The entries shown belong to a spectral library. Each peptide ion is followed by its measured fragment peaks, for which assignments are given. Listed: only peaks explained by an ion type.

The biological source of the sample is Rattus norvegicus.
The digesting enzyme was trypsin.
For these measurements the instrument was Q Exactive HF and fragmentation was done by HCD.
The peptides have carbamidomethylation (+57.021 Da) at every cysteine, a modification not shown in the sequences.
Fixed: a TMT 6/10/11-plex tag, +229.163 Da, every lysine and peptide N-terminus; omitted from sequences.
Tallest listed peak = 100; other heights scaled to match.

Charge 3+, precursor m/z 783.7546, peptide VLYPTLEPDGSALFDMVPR
> 102.06 = 22 immonium E
> 120.08 = 37 immonium F
> 136.08 = 30 immonium Y
> 175.12 = 14 y1
> 230.17 = 65 whole tag
> 270.11 = 17 int(PDG)
> 272.17 = 45 y2
> 329.24 = 20 b1
> 442.32 = 38 b2
> 502.28 = 42 y4
> 605.39 = 100 b3
> 617.31 = 18 y5
> 652.82 = 17 y12 2+
> 785.48 = 59 b5-H2O
> 803.49 = 67 b5
> 916.57 = 23 b6
> 948.50 = 28 y8
> 1035.54 = 21 y9
> 1045.62 = 76 b7
> 1092.55 = 32 y10
> 1207.59 = 16 y11
> 1304.63 = 60 y12
Conf.: 99%